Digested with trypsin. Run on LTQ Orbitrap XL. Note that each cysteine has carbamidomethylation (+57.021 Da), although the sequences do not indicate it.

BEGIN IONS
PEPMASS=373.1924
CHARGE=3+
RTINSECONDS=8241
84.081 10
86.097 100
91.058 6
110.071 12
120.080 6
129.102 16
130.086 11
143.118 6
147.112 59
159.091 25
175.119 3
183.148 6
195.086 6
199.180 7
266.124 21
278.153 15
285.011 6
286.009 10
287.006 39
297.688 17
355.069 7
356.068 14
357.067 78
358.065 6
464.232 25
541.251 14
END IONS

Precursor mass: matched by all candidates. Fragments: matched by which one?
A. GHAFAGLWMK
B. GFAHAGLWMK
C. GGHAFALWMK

GHAFAGLWMK, listed as A. b and y ions matched in the spectrum: 6 for A, 4 for B and 4 for C.

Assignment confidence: 99%
What each peak is: 84.081 (immonium K-NH3); 86.097 (immonium L/I); 110.071 (immonium H); 120.080 (immonium F); 129.102 (y1-H2O); 130.086 (y1-NH3); 147.112 (y1); 159.091 (immonium W); 195.086 (b2); 266.124 (b3); 278.153 (y2); 464.232 (y3); 541.251 (b6)